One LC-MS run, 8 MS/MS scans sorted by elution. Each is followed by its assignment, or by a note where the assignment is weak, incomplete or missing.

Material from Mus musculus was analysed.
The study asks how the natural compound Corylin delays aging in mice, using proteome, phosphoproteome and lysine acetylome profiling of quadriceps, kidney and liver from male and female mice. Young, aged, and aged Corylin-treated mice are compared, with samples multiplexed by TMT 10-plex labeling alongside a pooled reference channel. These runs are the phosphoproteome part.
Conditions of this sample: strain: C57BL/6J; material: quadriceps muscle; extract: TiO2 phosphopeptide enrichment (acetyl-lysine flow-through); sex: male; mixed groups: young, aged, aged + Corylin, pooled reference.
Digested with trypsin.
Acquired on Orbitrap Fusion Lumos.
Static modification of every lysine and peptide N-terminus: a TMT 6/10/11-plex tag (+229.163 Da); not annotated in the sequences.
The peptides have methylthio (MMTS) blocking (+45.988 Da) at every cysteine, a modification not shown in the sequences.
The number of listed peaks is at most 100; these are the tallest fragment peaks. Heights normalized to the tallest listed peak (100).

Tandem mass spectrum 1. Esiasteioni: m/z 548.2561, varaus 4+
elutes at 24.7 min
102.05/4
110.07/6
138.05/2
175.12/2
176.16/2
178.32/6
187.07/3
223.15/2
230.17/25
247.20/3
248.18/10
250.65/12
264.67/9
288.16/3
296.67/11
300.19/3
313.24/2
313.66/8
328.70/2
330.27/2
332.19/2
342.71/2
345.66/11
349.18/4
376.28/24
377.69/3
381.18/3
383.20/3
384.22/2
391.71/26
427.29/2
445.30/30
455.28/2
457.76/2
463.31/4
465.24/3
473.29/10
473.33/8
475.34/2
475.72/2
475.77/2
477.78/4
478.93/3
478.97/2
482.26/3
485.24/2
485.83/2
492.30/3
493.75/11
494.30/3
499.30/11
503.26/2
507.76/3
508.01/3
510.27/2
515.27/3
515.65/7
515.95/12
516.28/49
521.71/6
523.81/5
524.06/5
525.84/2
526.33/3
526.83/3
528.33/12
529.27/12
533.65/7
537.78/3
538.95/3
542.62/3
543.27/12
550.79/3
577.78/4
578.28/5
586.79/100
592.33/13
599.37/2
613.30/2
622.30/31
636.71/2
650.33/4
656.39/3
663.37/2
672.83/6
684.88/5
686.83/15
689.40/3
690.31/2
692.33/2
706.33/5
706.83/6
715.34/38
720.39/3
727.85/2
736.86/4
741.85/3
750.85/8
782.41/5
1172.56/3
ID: RHSGDFGADAQ(+0.98)GAM(+15.99)S(+79.97)K
Estimated confidence: 90%
Runners-up: none in contention
Intensity explained: 59%
Protein's organism: Mus musculus
Annotated peaks: b9(2+) at 586.79; b12(2+) at 715.34; b10(2+) at 622.30; y2-H3PO4 at 445.30; b5(2+) at 391.71; cleaved tag at 230.17; y1 at 376.28; b11(2+) at 686.83; y3-H3PO4 at 592.33; b8(2+) at 529.27; y2 at 543.27; y3(2+) at 345.66; b7(2+) at 493.75; y3-H3PO4(2+) at 296.67; b13(2+) at 750.85; y3-CH4SO(2+) at 313.66; immonium H at 110.07; b12-H2O(2+)+i at 706.83; b12-H2O(2+) at 706.33; b5 at 782.41; b9-NH3(2+) at 578.28; b9-H2O(2+) at 577.78; y4-CH4SO(2+) at 349.18; b6(2+) at 465.24; b5-NH3(2+) at 383.20; b13-H2O(2+) at 741.85; int AD at 187.07; y5-H3PO4 at 720.39; b9 at 1172.56; y4(2+) at 381.18; y3 at 690.31; y4-H3PO4 at 663.37; b7-NH3(2+) at 485.24; y2-H3PO4(2+) at 223.15; y4-H3PO4(2+) at 332.19; b10-H2O(2+) at 613.30

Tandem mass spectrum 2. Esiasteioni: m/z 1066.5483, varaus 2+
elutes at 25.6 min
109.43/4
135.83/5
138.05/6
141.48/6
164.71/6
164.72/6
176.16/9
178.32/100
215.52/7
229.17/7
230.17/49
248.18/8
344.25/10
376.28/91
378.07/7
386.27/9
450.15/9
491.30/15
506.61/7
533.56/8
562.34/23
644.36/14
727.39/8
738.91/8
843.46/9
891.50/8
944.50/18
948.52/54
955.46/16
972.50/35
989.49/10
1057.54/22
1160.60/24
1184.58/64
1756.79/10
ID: REEQAEPDGTEVADK
Estimated confidence: 99%
Runners-up: none in contention
Intensity explained: 65%
Annotated peaks: y1 at 376.28; b8 at 1184.58; y7 at 948.52; cleaved tag at 230.17; b6 at 972.50; y9 at 1160.60; y3 at 562.34; precursor-H2O(2+) at 1057.54; a6 at 944.50; b6-NH3 at 955.46; y2 at 491.30; b3 at 644.36; b1 at 386.27; b5 at 843.46; y6 at 891.50

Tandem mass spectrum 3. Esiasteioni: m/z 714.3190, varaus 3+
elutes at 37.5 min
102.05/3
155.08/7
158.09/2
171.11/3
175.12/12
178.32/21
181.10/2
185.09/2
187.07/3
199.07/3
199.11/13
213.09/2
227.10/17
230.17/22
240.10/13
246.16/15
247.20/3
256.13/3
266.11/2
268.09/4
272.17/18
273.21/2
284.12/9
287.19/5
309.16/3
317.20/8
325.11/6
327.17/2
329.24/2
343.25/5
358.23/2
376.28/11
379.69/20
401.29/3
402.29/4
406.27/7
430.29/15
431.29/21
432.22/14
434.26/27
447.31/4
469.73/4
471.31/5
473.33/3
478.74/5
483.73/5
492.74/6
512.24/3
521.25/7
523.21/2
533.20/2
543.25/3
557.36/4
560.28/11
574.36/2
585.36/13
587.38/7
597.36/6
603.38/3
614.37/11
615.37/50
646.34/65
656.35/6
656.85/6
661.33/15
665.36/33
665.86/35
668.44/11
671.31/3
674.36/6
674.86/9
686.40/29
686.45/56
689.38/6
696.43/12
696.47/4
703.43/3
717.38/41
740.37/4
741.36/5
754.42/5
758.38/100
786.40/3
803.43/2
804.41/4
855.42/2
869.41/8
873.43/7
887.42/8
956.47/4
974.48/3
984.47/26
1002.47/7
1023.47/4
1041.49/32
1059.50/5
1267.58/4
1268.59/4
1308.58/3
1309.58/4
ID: GFPDASS(+79.97)EGPEPTQGEAR
Estimated confidence: 95%
Runners-up: none in contention
Intensity explained: 52%
Protein's organism: Mus musculus
Annotated peaks: y7 at 758.38; b4 at 646.34; b5 at 717.38; y10 at 1041.49; b2 at 434.26; y9 at 984.47; cleaved tag at 230.17; y7(2+) at 379.69; int PE at 227.10; y2 at 246.16; y6 at 661.33; y4 at 432.22; int PT at 199.11; y1 at 175.12; y5 at 560.28; int PDA at 284.12; y8 at 887.42; y8-H2O at 869.41; y10(2+) at 521.25; b7-H3PO4 at 873.43; int GP at 155.08; a2 at 406.27; b8-H3PO4 at 1002.47; y9(2+) at 492.74; a5 at 689.38; y7-NH3 at 741.36; y9-H2O(2+) at 483.73; b1 at 287.19; b9-H3PO4 at 1059.50; y7-H2O at 740.37; b6 at 804.41; int PT-CO at 171.11; int PTQ-H2O at 309.16; b6-H2O at 786.40; y5-NH3 at 543.25; immonium E at 102.05; int DA at 187.07; int PD at 213.09; y1-NH3 at 158.09; int PTQ at 327.17; int PD-CO at 185.09; int PT-H2O at 181.10

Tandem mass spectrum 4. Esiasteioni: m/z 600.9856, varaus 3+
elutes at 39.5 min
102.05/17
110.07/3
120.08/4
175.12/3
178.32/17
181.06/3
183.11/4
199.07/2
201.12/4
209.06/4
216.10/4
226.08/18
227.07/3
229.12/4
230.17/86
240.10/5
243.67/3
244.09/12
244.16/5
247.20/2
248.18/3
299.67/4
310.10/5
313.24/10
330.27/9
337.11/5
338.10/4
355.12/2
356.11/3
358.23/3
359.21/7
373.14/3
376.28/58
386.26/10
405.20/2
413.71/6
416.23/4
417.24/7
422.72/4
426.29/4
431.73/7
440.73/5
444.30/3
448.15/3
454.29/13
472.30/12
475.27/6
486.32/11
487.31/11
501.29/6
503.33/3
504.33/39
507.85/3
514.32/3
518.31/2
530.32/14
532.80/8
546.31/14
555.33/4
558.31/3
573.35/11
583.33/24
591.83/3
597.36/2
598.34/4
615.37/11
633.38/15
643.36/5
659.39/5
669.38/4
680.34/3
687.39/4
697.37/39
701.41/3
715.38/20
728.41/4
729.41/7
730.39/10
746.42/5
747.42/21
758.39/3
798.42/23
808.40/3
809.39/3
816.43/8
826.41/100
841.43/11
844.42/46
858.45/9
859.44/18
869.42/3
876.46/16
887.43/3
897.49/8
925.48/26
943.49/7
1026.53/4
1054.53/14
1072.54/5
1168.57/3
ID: unidentified

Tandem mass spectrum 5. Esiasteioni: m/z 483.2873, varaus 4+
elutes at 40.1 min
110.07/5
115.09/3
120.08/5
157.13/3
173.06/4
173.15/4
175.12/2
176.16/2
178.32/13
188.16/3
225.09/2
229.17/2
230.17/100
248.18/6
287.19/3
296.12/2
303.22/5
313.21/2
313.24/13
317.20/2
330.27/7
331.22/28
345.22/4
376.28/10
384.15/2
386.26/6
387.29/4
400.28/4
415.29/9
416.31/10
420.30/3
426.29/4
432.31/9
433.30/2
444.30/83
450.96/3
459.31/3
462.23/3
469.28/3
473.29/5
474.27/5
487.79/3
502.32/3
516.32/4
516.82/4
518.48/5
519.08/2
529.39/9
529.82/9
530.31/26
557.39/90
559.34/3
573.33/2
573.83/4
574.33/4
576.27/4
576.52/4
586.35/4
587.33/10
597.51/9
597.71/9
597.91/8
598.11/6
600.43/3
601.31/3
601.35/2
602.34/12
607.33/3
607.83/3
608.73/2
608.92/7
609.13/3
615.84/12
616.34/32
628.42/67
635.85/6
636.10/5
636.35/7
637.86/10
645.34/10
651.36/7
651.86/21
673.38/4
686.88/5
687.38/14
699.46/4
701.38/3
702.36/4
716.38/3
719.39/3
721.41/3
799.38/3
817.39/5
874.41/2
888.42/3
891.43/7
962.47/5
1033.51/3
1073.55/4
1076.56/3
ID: TLLAAGDKDGD(-18.01)GK
Estimated confidence: 75%
Runners-up: TLLAAGDKD(-18.01)GDGK, 10%
Protein's organism: Mus musculus
Annotated peaks for the first candidate: cleaved tag at 230.17; b3 at 557.39; b2 at 444.30; b4 at 628.42; y8(2+) at 616.34; b1 at 331.22; y3 at 530.31; y9(2+) at 651.86; y10(2+) at 687.38; a2 at 416.31; int GDKD at 645.34; y1 at 376.28; y4 at 587.33; y2-H2O at 415.29; a3 at 529.39; int DK at 473.29; a1 at 303.22; y5 at 702.36; b2-H2O at 426.29; int GD at 173.06; b5 at 699.46; a4 at 600.43; y8-H2O(2+)+i at 607.83; y8-H2O(2+) at 607.33; int AGDK at 601.35; y2 at 433.30

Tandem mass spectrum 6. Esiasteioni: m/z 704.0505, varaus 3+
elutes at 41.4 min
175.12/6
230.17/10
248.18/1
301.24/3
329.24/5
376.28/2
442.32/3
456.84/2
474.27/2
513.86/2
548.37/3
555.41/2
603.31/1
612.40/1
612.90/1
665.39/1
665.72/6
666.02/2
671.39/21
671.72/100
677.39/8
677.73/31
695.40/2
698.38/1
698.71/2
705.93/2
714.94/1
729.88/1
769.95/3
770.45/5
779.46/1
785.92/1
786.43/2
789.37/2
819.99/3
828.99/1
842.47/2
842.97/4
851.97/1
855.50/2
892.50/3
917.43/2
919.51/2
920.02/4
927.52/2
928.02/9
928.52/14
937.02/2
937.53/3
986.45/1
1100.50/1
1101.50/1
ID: VILKNS(+79.97)QGEEVAQ(+0.98)R
Estimated confidence: 90%
Runners-up: none in contention
Intensity explained: 30%
Protein's organism: Mus musculus
Annotated peaks: precursor-H3PO4(3+) at 671.39; cleaved tag at 230.17; y1 at 175.12; b10-H3PO4(2+)+i at 770.45; b1 at 329.24; y13-H3PO4(2+)+i at 842.97; b6-H3PO4(2+) at 548.37; a1 at 301.24; b10-H3PO4(2+) at 769.95; b2 at 442.32; y4 at 474.27; b3 at 555.41; b5(2+) at 513.86; y7 at 789.37; y13-H3PO4(2+) at 842.47; b4(2+) at 456.84; y8 at 917.43; precursor-NH3(3+)+i at 698.71; y12-H3PO4(2+)+i at 786.43; b7-H3PO4(2+)+i at 612.90; b7-H3PO4(2+) at 612.40; y5 at 603.31; y9-H3PO4 at 986.45; y10-H3PO4+i at 1101.50; y10-H3PO4 at 1100.50; precursor-NH3(3+) at 698.38; y12-H3PO4(2+) at 785.92

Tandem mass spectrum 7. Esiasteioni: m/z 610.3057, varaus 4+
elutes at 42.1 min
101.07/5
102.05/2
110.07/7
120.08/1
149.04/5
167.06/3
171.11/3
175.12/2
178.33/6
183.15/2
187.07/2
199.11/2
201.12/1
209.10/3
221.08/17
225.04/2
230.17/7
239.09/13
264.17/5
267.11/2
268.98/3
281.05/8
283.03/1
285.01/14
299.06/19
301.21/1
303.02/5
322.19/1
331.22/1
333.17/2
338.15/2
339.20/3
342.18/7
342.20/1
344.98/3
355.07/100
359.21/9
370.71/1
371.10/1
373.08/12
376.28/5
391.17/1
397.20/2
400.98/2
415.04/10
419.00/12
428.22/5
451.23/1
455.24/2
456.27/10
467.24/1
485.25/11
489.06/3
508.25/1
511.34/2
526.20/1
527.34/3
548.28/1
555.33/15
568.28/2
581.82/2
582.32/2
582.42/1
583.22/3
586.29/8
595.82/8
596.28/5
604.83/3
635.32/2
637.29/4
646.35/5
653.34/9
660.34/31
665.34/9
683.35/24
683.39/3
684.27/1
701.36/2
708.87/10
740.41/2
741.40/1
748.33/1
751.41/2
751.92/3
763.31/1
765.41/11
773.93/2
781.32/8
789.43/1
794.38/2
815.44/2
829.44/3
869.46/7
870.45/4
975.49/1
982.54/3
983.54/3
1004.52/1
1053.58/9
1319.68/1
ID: EPVQGEIAHQ(+0.98)PLQPTGPS(+79.97)SR
Estimated confidence: 90%
Runners-up: none in contention
Intensity explained: 40%
Protein's organism: Mus musculus
Annotated peaks: b10(2+) at 660.34; y7-H3PO4 at 683.35; b3 at 555.33; y5-H3PO4 at 485.25; b12(2+) at 765.41; b11(2+) at 708.87; b2 at 456.27; b1 at 359.21; b8 at 1053.58; y7 at 781.32; y6-H3PO4 at 586.29; b9(2+) at 595.82; b6 at 869.46; immonium H at 110.07; y7-H3PO4(2+) at 342.18; cleaved tag at 230.17; immonium Q at 101.07; y4-H3PO4 at 428.22; b7+i at 983.54; y5 at 583.22; b13(2+) at 829.44; b7 at 982.54; b4 at 683.39; a3 at 527.34; int PLQ at 339.20; b5 at 740.41; y1 at 175.12; int AHQ(+0.98) at 338.15; immonium E at 102.05; b10 at 1319.68; y7(2+) at 391.17; y4 at 526.20; int EIAH at 451.23; y7-H2O at 763.31; a1 at 331.22; int IAH at 322.19; y6 at 684.27

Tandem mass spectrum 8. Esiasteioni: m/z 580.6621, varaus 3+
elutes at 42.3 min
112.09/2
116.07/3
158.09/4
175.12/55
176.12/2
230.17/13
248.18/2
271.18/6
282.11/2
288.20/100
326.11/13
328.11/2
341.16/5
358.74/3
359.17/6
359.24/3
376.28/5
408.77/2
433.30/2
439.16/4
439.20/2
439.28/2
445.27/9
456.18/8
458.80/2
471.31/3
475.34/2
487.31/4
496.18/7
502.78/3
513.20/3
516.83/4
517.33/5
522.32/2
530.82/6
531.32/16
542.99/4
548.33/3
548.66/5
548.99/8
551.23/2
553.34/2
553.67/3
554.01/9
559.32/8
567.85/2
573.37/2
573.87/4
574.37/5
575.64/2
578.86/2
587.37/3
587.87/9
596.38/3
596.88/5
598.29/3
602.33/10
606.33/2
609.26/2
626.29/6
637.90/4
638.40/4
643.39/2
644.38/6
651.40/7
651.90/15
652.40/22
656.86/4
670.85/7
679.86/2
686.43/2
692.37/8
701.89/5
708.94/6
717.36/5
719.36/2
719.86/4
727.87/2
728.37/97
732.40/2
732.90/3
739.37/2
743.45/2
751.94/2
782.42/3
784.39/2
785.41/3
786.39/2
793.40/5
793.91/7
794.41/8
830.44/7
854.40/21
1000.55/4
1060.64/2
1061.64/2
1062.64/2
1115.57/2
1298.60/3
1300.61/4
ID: KEVTGSIQLCR at M+2
Estimated confidence: 55%
Runners-up: none in contention
Annotated peaks: y1 at 175.12; b8(2+)+2i at 652.40; b6(2+)+i at 531.32; b8(2+)+i at 651.90; cleaved tag at 230.17; b7(2+)+i at 587.87; b8(2+) at 651.40; b6(2+) at 530.82; b5(2+) at 487.31; y1-NH3 at 158.09; b2(2+)+i at 359.24; b2(2+) at 358.74; b7(2+) at 587.37; b6+2i at 1062.64; b4(2+) at 458.80; b6+i at 1061.64; b6 at 1060.64; immonium R-NH3 at 112.09